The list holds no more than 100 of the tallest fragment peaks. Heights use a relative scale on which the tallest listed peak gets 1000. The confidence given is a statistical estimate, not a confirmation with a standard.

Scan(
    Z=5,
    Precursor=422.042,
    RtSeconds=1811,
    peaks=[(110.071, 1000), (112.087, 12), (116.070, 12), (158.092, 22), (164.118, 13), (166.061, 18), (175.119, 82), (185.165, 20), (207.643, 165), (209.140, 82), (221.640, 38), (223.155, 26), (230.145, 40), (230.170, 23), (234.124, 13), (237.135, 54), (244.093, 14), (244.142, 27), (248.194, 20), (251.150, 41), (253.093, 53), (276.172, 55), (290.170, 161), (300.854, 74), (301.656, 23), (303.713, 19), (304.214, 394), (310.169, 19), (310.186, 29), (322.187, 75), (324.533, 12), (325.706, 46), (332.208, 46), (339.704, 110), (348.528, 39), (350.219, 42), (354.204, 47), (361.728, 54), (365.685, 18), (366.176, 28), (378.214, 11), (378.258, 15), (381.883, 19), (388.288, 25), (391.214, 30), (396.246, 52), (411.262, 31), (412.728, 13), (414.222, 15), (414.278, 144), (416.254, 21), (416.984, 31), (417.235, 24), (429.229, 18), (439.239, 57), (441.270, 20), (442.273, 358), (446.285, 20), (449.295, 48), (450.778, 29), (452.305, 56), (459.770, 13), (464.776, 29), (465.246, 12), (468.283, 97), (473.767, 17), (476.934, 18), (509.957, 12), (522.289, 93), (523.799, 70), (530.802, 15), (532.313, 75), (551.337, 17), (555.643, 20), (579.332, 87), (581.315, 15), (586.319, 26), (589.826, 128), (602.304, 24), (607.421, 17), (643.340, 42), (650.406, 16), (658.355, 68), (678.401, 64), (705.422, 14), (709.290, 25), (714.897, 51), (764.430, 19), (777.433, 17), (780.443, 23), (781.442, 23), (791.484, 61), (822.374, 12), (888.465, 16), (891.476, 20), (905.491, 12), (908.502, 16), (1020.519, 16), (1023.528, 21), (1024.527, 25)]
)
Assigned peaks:
* 175.119 = y1
* 607.421 = y2
* 304.214 = y2^2
* 361.728 = y3^2
* 411.262 = y4^2
* 468.283 = y5^2
* 532.313 = y6^2
* 589.826 = y7^2
* 658.355 = y8^2
* 439.239 = y8^3
* 714.897 = y9^2
* 476.934 = y9^3
* 764.430 = y10^2
* 509.957 = y10^3
* 555.643 = y11^3
* 442.273 = b1
* 221.640 = b1^2
* 579.332 = b2
* 290.170 = b2^2
* 678.401 = b3
* 339.704 = b3^2
* 791.484 = b4
* 396.246 = b4^2
* 464.776 = b5^2
* 310.186 = b5^3
* 522.289 = b6^2
* 348.528 = b6^3
* 586.319 = b7^2
* 391.214 = b7^3
* 643.340 = b8^2
* 429.229 = b8^3
* 158.092 = y1-NH3
* 705.422 = y3-NH3
* 459.770 = y5-NH3^2
* 523.799 = y6-NH3^2
* 581.315 = y7-NH3^2
* 414.278 = a1
* 551.337 = a2
* 650.406 = a3
* 209.140 = int(HV-CO)
* 223.155 = int(LH-CO)
* 237.135 = int(HV)
* 244.093 = int(DQ)
* 251.150 = int(LH)
* 253.093 = int(HD)
* 350.219 = int(HVL)
* 366.176 = int(LHD)
* 465.246 = int(VLHD)
* 110.071 = immonium H
* 112.087 = immonium R-NH3
Rank 1: [TMTpro]-HHVLHDQNVDK[TMTpro]R
Match confidence: confident
Lower-ranked matches: none
Mods: a TMTpro tag on the N-terminus and a TMTpro tag on K11 | Elemental formula: C79[13C]14H150N26[15N]4O25 | Calculated monoisotopic mass: 2105.1739 Da | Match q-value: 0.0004 | Residues whose order the peaks leave open: none

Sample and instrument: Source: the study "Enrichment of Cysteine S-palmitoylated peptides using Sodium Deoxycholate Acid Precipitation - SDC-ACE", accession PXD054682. The study's record names Acyrthosiphon pisum and Mus musculus. Recorded for this sample: material: tissue membrane protein fraction (pooled TMT mix of six tissues); tmt channels: kidney, heart, brain, liver, brown adipose tissue, white adipose tissue (2 replicates each), tissue mixture; extract: SDC-ACE enriched de-palmitoylated peptides; method: TMTpro labelling, high pH RP fractionation, Orbitrap Exploris 480, HCD; fraction: high pH fraction 04. Peptides were produced with trypsin as the protease. Fragmentation method: HCD.